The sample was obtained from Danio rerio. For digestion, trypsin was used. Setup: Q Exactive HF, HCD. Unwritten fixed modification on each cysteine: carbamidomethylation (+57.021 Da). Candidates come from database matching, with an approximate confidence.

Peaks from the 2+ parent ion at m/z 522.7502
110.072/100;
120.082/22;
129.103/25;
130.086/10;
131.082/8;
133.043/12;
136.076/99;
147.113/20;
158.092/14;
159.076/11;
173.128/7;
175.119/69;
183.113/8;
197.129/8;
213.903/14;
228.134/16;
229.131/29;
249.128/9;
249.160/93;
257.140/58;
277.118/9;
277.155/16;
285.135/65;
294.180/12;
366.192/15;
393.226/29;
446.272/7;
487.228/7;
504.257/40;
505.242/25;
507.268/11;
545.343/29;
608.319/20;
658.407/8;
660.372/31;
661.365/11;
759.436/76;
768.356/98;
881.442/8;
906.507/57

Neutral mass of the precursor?
The expression (m/z − 1.00728) × 2 evaluates to 1043.486 Da.

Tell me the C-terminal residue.
Arginine (R)

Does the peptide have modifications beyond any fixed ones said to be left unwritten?
No modifications to list.

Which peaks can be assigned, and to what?
y1 at 175.12; y4 at 507.27; y5 at 608.32; y6 at 768.36; y7 at 881.44; b2 at 277.16; y1-NH3 at 158.09; a2 at 249.16; imm. F at 120.08; imm. C(cam) at 133.04; imm. Y at 136.08

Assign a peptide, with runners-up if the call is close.
YICTAFNR
How sure: firm, 99%

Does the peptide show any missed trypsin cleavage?
Zero missed sites.

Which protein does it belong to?
Hemicentin-1 isoform X1 (LOC108179508, A0AC58HJ69), residues 594 to 601; it is shared, with other genes numbering 6.